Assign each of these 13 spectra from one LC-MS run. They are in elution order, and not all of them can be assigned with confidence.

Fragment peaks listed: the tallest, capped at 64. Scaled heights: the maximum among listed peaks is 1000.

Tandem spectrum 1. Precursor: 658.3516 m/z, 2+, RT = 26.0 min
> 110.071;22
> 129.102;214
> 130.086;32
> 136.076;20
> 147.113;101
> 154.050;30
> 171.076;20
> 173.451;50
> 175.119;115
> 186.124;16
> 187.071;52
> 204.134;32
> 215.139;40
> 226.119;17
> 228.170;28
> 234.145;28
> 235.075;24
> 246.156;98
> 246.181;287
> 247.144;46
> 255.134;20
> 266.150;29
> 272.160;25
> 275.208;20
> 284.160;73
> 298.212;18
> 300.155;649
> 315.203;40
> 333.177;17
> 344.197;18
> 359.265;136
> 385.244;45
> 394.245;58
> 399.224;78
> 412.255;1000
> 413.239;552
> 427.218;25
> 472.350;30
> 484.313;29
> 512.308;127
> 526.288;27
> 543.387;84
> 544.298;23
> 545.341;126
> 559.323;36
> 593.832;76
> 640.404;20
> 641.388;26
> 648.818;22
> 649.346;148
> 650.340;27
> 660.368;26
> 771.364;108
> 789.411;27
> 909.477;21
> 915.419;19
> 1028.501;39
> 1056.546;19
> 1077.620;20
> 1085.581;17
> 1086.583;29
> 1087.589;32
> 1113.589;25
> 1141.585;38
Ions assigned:
ion	m/z
y1	175.119
a2	215.139
y5	545.341
y10^2+	593.832
prec-H2O^2+	649.346
y6	660.368
b6	771.364
y7	789.411
b8	915.419
b9	1028.501
y9-NH3	1056.546
a10	1113.589
b10	1141.585
Matches:
1. EIQREN[+0.9840]GSLIR	probable
Calculated mass: 1314.6892 Da; Bond coverage: 7 of 10; Protein: Large ribosomal subunit protein uL14 (rplN, A0AA86E0N2); Location: 68-78

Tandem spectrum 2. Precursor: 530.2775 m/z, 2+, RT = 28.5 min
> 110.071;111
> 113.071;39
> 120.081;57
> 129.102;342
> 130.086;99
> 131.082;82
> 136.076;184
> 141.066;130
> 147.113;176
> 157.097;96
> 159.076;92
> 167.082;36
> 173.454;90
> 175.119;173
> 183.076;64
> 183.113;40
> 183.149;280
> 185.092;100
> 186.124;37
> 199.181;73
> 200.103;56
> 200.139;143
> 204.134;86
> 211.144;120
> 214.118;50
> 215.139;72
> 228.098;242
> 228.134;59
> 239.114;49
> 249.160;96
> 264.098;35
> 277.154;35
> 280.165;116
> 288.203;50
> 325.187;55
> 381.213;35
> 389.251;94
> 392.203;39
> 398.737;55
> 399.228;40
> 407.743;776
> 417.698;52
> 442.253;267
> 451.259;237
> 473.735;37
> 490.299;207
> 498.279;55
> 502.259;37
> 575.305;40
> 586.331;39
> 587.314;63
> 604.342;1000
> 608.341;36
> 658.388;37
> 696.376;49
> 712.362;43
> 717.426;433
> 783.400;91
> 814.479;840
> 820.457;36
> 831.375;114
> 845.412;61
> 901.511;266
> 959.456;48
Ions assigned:
ion	m/z
imm. H	110.071
y1-H2O	129.102
y1-NH3	130.086
imm. Y	136.076
y1	147.113
y2-H2O	186.124
y2	204.134
a2	249.160
b2	277.154
y7^2+	392.203
y8^2+	473.735
y5	575.305
y6	712.362
y7	783.400
Matches:
1. LYAHIEEGK	probable
Calculated mass: 1058.5397 Da; Bond coverage: 6 of 8; Protein: NH(3)-dependent NAD(+) synthetase (nadE, A0AA86AMJ9); Location: 206-214

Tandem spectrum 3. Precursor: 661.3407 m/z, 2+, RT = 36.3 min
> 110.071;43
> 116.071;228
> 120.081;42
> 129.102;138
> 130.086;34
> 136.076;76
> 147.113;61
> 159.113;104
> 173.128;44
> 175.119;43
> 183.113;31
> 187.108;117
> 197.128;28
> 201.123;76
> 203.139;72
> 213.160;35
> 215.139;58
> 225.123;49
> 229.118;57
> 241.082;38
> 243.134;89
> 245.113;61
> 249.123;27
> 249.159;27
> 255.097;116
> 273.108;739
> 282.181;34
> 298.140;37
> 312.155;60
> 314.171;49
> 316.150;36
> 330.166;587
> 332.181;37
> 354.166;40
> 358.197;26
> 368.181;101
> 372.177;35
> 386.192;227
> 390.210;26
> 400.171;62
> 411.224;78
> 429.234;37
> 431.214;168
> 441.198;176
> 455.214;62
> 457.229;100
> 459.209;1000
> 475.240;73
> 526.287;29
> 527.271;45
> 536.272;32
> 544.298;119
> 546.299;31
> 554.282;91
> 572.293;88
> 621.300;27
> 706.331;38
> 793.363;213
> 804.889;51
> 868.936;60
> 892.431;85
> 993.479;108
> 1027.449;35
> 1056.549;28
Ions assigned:
ion	m/z
y1	175.119
a2	201.123
b2	229.118
y3	390.210
b4-H2O	411.224
b4	429.234
y5	546.299
y6	706.331
y7	793.363
y8	892.431
y9	993.479
Matches:
1. IDVTVSC[+57.0215]GVSQR at M+1	probable
Calculated mass: 1319.6503 Da; Bond coverage: 8 of 11; Protein: diguanylate cyclase (SMUL_2255, A0AA86DYP5); Location: 471-482

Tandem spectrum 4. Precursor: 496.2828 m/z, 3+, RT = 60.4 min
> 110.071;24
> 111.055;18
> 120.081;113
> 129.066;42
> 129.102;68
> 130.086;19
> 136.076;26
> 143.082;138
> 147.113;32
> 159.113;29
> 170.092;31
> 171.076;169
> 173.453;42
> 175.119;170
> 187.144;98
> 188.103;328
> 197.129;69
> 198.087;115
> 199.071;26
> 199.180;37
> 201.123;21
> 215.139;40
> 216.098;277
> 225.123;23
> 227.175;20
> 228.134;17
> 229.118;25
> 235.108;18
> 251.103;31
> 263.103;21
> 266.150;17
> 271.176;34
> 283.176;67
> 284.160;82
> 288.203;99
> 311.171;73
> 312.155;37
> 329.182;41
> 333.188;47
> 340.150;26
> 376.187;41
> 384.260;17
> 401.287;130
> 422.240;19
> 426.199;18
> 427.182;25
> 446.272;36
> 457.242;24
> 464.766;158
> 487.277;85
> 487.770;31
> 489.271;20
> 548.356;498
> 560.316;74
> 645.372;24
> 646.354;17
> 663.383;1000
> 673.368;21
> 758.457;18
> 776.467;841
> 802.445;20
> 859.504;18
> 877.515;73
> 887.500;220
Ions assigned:
ion	m/z
y1	175.119
a2	199.180
b2	227.175
y3	333.188
y4	446.272
y8-H2O^2+	457.242
y5	560.316
y7	802.445
Matches:
1. LLQSIEELNLSAR at M+1	likely

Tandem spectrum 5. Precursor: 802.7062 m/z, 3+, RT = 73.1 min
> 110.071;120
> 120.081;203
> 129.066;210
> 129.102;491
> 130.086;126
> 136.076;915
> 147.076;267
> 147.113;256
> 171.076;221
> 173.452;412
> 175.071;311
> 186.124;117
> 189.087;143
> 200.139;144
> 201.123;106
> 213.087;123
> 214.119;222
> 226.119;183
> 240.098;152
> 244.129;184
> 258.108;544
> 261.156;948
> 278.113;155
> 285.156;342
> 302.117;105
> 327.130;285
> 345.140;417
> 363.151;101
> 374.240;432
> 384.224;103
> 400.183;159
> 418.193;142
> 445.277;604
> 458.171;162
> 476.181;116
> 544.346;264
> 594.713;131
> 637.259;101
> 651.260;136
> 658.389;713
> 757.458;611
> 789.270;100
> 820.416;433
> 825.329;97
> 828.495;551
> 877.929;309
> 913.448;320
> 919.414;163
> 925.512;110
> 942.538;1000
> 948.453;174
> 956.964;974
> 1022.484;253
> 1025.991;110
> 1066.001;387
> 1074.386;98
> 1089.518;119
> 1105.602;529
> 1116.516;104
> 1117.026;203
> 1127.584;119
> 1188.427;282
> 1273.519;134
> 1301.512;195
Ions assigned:
ion	m/z
y1-H2O	129.102
y1-NH3	130.086
imm. Y	136.076
a2	147.076
y1	147.113
internal ST-H2O	171.076
b2	175.071
internal VN-CO	186.124
internal ST	189.087
internal VN	214.119
y2-NH3	244.129
b3-H2O	258.108
y2	261.156
internal YN	278.113
internal NAV	285.156
b4-H2O	345.140
b4	363.151
y3	374.240
internal AVNV	384.224
y4	445.277
b5-H2O	476.181
y5	544.346
y6	658.389
y7	757.458
b8	789.270
y8	828.495
y16^2+	877.929
y17^2+	913.448
y9-NH3	925.512
y9	942.538
y18-NH3^2+	948.453
y18^2+	956.964
y19^2+	1022.484
y20^2+	1066.001
b11	1074.386
y10	1105.602
y21^2+	1116.516
y21^2+ M+1	1117.026
b12	1188.427
a13	1273.519
b13	1301.512
Matches:
1. SSTSMSADGPMNLYNAVNVAINK plus a sodium ion in place of a proton (+21.982 Da), site not determined	probable
Protein: L-asparagine amidohydrolase (ansA, A0AA86AQI4); Location: 139-161

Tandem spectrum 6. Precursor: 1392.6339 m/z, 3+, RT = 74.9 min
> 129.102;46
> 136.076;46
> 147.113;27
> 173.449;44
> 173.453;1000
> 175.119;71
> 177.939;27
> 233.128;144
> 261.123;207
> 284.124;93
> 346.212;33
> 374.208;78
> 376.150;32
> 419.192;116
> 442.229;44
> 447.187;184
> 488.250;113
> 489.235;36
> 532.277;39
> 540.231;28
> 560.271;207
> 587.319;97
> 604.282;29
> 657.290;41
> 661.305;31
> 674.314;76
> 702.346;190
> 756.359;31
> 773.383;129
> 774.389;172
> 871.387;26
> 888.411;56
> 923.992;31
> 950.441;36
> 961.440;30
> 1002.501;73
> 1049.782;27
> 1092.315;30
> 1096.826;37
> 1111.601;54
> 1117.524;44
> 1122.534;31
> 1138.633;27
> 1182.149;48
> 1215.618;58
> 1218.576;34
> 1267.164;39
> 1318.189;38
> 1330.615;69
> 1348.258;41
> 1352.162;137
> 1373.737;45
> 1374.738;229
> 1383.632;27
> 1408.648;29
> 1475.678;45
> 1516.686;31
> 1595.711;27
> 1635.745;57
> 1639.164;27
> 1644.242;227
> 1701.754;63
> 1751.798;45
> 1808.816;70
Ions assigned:
ion	m/z
imm. Y	136.076
y1	175.119
b3	284.124
internal VFV	346.212
internal PYI	374.208
internal DPY	376.150
a4	419.192
internal INVD	442.229
b4	447.187
internal PYIN	488.250
internal DPYI	489.235
a5	532.277
b5	560.271
internal PYINV	587.319
y4	604.282
b6-NH3	657.290
y5	661.305
b6	674.314
internal PYINVD	702.346
b7-NH3	756.359
b7	773.383
y6	774.389
b8-NH3	871.387
b8	888.411
y8	1002.501
y9	1117.524
y10	1218.576
y13	1475.678
y27^2+	1516.686
y29^2+	1595.711
y30^2+	1644.242
y31^2+	1701.754
Matches:
1. ADPYINVDPGTMSPLEHGEVFVTDDGAETDLDLGHYER at M+1	probable
Calculated mass: 4173.8749 Da; Bond coverage: 16 of 37; Protein: CTP synthase (pyrG, A0AA86E141); Location: 44-81

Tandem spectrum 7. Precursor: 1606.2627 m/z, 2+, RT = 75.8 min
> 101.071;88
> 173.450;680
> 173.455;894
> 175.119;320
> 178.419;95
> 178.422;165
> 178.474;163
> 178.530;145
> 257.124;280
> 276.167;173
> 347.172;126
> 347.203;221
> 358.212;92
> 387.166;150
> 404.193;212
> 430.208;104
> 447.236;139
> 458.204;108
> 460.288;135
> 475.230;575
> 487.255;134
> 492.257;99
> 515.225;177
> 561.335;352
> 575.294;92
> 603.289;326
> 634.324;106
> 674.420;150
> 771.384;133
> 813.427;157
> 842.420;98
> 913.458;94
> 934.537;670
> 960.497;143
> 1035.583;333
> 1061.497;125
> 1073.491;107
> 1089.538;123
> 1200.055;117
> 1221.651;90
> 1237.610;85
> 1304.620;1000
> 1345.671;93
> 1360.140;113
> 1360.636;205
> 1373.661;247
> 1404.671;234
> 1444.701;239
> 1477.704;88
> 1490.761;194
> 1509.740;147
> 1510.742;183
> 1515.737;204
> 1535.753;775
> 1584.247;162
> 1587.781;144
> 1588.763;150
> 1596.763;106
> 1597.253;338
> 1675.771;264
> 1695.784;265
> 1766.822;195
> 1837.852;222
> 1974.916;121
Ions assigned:
ion	m/z
a2	101.071
y1	175.119
b3	257.124
y2	276.167
internal AQF	347.172
y3	347.203
internal PLF	358.212
b4-NH3	387.166
b4	404.193
a5	447.236
b5-NH3	458.204
y4	460.288
b5	475.230
internal PLFE	487.255
y5	561.335
a6	575.294
b6	603.289
internal PLFEF	634.324
y6	674.420
internal PLFEFH	771.384
b8	813.427
y8	934.537
b9	960.497
y9	1035.583
y19^2+	1061.497
b10	1089.538
y11	1221.651
y23^2+	1304.620
a12	1345.671
y24-NH3^2+	1360.140
y24-NH3^2+ M+1	1360.636
b12	1373.661
b13	1444.701
y26^2+	1477.704
b14	1515.737
y14	1535.753
prec-H2O^2+	1596.763
prec-NH3^2+	1597.253
b15	1675.771
y15	1695.784
y16	1766.822
y17	1837.852
y18	1974.916
Matches:
1. GAQFAQPLFEFHAAC[+57.0215]PGC[+57.0215]GETPYITLATR at M+1	confident
Calculated mass: 3209.5063 Da; Bond coverage: 21 of 28; Protein: Pyruvate-ferredoxin/flavodoxin oxidoreductase (por, A0AA86AQI5); Location: 806-834

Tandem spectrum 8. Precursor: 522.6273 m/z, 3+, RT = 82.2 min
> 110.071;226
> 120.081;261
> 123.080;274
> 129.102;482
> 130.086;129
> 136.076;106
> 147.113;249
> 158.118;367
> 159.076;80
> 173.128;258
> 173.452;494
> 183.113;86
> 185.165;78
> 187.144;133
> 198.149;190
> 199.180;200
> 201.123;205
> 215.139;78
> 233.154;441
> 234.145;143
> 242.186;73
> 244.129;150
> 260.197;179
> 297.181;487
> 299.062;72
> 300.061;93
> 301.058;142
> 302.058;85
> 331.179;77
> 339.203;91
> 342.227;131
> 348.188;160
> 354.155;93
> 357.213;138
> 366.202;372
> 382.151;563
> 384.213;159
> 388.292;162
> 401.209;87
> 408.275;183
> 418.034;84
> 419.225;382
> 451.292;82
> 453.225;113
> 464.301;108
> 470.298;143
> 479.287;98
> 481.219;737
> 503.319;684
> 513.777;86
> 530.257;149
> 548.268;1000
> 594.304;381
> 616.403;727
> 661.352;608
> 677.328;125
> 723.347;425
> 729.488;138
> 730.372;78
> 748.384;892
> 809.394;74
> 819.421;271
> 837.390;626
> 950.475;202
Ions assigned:
ion	m/z
imm. H	110.071
imm. F	120.081
y1-H2O	129.102
y1-NH3	130.086
y1	147.113
y2-H2O	242.186
y2	260.197
a3	354.155
internal IDK	357.213
b3	382.151
y3	388.292
a4	453.225
internal LIDK	470.298
b4	481.219
y4	503.319
b5	594.304
y5	616.403
b6	723.347
y6	729.488
a7	809.394
b7	837.390
b8	950.475
Matches:
1. FN[-17.0265]HVLENLIDKLK	likely

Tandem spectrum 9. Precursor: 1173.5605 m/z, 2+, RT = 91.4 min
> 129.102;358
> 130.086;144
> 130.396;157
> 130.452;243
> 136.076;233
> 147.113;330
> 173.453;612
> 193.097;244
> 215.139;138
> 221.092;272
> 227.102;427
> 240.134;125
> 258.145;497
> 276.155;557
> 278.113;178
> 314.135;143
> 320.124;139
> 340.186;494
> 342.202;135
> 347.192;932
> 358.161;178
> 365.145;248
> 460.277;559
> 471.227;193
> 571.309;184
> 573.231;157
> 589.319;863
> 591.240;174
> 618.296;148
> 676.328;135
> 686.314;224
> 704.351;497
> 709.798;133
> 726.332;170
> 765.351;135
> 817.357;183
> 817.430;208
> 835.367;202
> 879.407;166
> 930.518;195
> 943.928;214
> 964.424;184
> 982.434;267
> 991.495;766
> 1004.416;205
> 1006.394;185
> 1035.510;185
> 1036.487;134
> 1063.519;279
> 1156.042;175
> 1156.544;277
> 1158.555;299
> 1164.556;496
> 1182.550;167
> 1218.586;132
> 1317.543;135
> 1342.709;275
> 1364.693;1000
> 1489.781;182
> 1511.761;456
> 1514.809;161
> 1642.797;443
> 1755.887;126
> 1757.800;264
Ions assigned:
ion	m/z
y1-H2O	129.102
y1-NH3	130.086
imm. Y	136.076
y1	147.113
a2	193.097
b2	221.092
internal PE	227.102
y2-H2O	258.145
y2	276.155
b3	278.113
internal SPE	314.135
internal PEI	340.186
internal LID	342.202
y3	347.192
internal IDE	358.161
b4	365.145
y4	460.277
internal PEIM	471.227
y5-H2O	571.309
b6-H2O	573.231
y5	589.319
b6	591.240
internal PEIMF	618.296
b7-H2O	686.314
y6	704.351
b8-H2O	817.357
y7	817.430
b8	835.367
y8	930.518
b9-H2O	964.424
b9	982.434
y17^2+	991.495
y19^2+	1063.519
prec-H2O^2+	1164.556
b12	1317.543
y12	1364.693
y13	1511.761
y15	1755.887
b16	1757.800
Matches:
1. GYGSPEIMFPSEVLIDELAEK plus a sodium ion in place of a proton (+21.982 Da), site not determined	probable
Protein: Aldehyde oxidoreductase (SMUL_2101, A0AA86AMD8); Location: 533-553

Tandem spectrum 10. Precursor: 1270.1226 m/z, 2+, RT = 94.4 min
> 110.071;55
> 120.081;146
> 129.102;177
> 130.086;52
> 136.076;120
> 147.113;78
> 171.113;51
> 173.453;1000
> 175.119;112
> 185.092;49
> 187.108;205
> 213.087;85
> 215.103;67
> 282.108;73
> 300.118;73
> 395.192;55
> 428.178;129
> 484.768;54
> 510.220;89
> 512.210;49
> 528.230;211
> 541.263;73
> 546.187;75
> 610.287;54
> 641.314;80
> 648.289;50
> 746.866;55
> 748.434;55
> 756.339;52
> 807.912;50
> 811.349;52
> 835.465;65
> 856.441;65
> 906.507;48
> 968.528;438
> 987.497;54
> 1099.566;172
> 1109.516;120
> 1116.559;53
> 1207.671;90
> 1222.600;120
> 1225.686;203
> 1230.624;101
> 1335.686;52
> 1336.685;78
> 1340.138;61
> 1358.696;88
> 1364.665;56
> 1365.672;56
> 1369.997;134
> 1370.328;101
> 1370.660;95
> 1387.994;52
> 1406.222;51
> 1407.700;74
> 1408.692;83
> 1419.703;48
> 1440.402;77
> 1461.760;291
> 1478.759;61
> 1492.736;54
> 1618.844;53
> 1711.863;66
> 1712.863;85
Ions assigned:
ion	m/z
imm. F	120.081
y1	175.119
b5-H2O	428.178
b6-H2O	541.263
y6	748.434
y7	835.465
y8	906.507
y13	1461.760
Matches:
1. TGSEALSQM[+15.9949]GVPTDEIASLLEAFR at M+1	possible

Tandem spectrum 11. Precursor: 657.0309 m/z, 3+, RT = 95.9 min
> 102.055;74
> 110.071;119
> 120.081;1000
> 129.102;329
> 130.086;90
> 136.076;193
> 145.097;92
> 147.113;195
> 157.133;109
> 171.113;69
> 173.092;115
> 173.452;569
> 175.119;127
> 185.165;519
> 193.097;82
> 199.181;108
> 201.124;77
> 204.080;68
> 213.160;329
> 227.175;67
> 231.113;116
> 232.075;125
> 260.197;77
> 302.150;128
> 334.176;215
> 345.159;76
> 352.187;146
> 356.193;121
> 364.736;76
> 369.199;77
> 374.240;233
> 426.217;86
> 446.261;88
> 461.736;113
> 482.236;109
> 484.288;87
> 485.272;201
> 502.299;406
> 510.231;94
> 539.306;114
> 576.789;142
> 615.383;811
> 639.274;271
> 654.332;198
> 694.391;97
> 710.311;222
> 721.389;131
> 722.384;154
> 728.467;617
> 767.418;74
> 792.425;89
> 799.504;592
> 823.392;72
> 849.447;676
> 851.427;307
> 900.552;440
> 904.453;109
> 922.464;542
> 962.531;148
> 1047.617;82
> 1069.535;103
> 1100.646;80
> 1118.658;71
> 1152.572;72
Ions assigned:
ion	m/z
imm. E	102.055
imm. H	110.071
imm. F	120.081
y1-H2O	129.102
y1-NH3	130.086
internal TA-CO	145.097
y1	147.113
internal GL	171.113
internal TA	173.092
a2	185.165
internal LI-CO	199.181
b2	213.160
internal LI	227.175
y2	260.197
internal IQN	356.193
y6^2+	364.736
y3	374.240
b8^2+	426.217
b9^2+	461.736
y4-H2O	484.288
y4-NH3	485.272
y4	502.299
b11-H2O^2+	576.789
y5	615.383
a7	694.391
b7	722.384
y6	728.467
y7	799.504
b8	851.427
y8	900.552
b9-H2O	904.453
b9	922.464
y9	1047.617
b10	1069.535
y10-H2O	1100.646
y10	1118.658
b11-H2O	1152.572
Matches:
1. VIADH[+15.9949]GLEAFTALIQNLK	likely

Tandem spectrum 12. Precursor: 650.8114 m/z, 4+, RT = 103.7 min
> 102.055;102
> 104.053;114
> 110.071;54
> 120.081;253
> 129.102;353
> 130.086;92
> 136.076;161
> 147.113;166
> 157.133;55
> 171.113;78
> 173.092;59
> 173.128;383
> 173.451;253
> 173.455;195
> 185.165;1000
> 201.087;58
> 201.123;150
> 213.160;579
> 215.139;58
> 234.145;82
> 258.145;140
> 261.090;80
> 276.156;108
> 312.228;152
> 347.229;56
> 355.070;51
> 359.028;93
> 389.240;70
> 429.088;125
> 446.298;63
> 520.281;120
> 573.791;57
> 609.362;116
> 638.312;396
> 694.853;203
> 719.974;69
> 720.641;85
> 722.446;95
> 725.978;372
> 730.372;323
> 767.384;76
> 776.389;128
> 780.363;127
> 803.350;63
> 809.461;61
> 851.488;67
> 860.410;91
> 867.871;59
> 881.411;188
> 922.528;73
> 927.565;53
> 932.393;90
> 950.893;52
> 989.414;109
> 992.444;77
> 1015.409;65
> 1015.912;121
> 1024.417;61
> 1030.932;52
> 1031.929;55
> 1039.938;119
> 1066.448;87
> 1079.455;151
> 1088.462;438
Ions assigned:
ion	m/z
imm. E	102.055
imm. M	104.053
y1-H2O	129.102
y1-NH3	130.086
y1	147.113
a2	185.165
b2	213.160
y2-H2O	258.145
internal ME	261.090
y2	276.156
b3	312.228
y3	389.240
y4	520.281
y6	780.363
y13^2+	803.350
y14^2+	867.871
y7	881.411
y15^2+	932.393
y16^2+	989.414
y8-H2O	992.444
y17-H2O^2+	1030.932
y17^2+	1039.938
y18-H2O^2+	1079.455
y18^2+	1088.462
Matches:
1. VLVIPTNEELEIAMETMEMIEK + a calcium ion in place of two protons (+37.947 Da) (site open)	probable
Protein: Acetate kinase (ackA, A0AA86ALM5); Location: 379-400

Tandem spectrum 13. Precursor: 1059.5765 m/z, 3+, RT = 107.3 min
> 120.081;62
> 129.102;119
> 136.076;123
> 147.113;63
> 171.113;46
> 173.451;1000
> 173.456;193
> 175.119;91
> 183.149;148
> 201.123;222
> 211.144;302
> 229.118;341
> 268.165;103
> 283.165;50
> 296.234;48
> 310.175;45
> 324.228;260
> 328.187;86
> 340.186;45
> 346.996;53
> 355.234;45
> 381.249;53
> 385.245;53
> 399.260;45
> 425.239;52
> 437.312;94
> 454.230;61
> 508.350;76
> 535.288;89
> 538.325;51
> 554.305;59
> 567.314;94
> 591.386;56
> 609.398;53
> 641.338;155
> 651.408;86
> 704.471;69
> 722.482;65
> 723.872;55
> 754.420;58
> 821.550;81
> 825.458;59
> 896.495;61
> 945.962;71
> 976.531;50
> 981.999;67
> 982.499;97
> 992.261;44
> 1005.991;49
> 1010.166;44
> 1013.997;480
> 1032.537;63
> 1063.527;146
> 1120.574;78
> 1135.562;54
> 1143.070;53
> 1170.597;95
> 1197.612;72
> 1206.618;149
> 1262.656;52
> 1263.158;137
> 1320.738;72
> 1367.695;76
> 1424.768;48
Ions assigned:
ion	m/z
y1	175.119
a2	201.123
b2	229.118
b3-H2O	310.175
internal PLI	324.228
b3	328.187
internal ATLV	385.245
internal IIAT	399.260
b4	425.239
internal PLII	437.312
internal PLIIA	508.350
b5	538.325
y4	554.305
internal PLIIAT	609.398
y5	641.338
b6	651.408
y6	754.420
y7	825.458
y8	896.495
y19-CH4SO^2+	981.999
y19-CH4SO^2+ M+1	982.499
y19^2+	1013.997
y20^2+	1063.527
y22^2+	1170.597
y23-NH3^2+	1197.612
y24^2+	1262.656
y24^2+ M+1	1263.158
y12	1367.695
Matches:
1. DIVPLIIATLVPSIASGM[+15.9949]NDELAAISHELR at M+2	probable
Calculated mass: 3173.7006 Da; Bond coverage: 15 of 29; Protein: diguanylate cyclase (SMUL_2255, A0AA86DYP5); Location: 192-221

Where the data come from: Species listed for the study: Sulfurospirillum multivorans and Sulfurospirillum cavolei NBRC 109482. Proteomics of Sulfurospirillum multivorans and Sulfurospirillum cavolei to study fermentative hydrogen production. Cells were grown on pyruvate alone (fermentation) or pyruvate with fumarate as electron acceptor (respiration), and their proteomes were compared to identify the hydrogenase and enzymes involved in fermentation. The proteins underwent trypsin digestion. Acquisition: HCD on Orbitrap Fusion.